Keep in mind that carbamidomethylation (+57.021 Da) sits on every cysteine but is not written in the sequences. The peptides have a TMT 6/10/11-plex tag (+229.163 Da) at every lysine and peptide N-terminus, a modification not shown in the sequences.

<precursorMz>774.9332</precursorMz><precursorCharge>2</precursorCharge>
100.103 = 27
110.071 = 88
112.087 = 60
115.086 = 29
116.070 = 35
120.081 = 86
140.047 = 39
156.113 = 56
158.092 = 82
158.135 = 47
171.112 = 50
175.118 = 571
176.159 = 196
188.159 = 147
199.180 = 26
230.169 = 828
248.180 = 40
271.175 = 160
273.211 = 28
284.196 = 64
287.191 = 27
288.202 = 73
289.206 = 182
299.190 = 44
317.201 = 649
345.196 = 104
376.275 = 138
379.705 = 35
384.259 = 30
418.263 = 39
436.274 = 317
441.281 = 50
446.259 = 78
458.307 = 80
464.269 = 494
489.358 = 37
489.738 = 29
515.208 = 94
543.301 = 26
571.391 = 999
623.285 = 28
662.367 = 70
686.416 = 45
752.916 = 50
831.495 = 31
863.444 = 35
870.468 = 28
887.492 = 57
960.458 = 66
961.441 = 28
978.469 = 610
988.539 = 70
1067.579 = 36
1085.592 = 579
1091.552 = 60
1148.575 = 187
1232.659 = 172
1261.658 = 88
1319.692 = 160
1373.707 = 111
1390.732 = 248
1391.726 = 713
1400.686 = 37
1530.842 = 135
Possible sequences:
- SFPTNSDIGLLR: 99%
Modified residues: only the fixed ones
Theoretical neutral mass: 1547.8510 Da
Mass error: +0.5 ppm
Backbone bonds with an ion: 10 of 11
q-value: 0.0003
Precursor neutral mass: 1547.852 Da
Residues whose order the peaks leave open: N5-S6
Peak labels:
175.118 y1
288.202 y2
458.307 y4
571.391 y5
686.416 y6
887.492 y8
988.539 y9
1085.592 y10
543.301 y10 2+
1232.659 y11
317.201 b1
464.269 b2
662.367 b4
863.444 b6
978.469 b7
1091.552 b8
1148.575 b9
1261.658 b10
158.092 y1-NH3
271.175 y2-NH3
384.259 y3-NH3
441.281 y4-NH3
870.468 y8-NH3
1067.579 y10-H2O
446.259 b2-H2O
960.458 b7-H2O
961.441 b7-NH3
289.206 a1
436.274 a2
171.112 internal IG
284.196 internal IGL
515.208 internal PTNSD
112.087 R-NH3 immonium
120.081 F immonium
230.169 cleaved tag

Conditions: The origin of the sample is Nematostella vectensis. Digest: trypsin. The measurements were made on Q Exactive.